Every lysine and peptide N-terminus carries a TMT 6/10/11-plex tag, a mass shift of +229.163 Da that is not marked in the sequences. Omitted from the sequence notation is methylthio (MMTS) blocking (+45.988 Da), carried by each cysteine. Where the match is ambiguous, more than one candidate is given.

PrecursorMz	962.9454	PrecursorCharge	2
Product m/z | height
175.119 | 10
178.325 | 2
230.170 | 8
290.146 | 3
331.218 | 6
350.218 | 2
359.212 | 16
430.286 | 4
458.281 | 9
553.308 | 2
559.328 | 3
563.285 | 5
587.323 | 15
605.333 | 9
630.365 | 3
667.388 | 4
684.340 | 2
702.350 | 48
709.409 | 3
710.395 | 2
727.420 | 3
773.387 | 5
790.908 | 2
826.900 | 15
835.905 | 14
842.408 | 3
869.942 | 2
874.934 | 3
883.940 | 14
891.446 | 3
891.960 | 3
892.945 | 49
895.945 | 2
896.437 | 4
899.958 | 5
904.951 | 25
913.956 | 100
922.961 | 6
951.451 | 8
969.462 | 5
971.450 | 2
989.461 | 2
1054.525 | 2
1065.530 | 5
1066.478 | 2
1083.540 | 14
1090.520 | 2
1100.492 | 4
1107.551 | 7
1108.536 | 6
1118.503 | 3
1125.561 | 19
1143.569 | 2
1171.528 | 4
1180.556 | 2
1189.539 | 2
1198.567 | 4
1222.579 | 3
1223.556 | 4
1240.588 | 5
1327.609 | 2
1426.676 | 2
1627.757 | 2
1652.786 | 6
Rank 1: EVEDAS(+79.97)EEAPLRDR [confident, 99%]
PTMs: phosphorylation on S6 | Elemental formula: C73[13C]4H127N21[15N]O33P | Precursor error: -0.8 ppm | Explained intensity: 57% | Backbone bonds with an ion: 9 of 13 | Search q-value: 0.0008 | Protein: Sarcalumenin (Srl, Q7TQ48) | Location: 21-34 | Observed mass: 1923.876 Da | Peptide ends: one end was not made by the enzyme
Peaks accounted for:
- 913.956: precursor-H3PO4++
- 702.350: b4
- 1125.561: y10-H3PO4
- 359.212: b1
- 587.323: b3
- 826.900: b13-H3PO4++
- 175.119: y1
- 458.281: b2
- 230.170: whole tag
- 1652.786: b13-H3PO4
- 331.218: a1
- 773.387: b5
- 1240.588: y11-H3PO4
- 563.285: y10-H3PO4++
- 1100.492: b8-H3PO4
- 1171.528: b9-H3PO4
- 430.286: a2
- 727.420: y6
- 559.328: y4
- 290.146: y2
- 842.408: b6-H3PO4
- 709.409: y6-H2O
- 971.450: b7-H3PO4
- 1054.525: y9-H3PO4
- 684.340: b4-H2O
- 710.395: y6-NH3

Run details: Organism(s): Mus musculus. The proteins were cleaved with trypsin. Recorded on Orbitrap Fusion Lumos.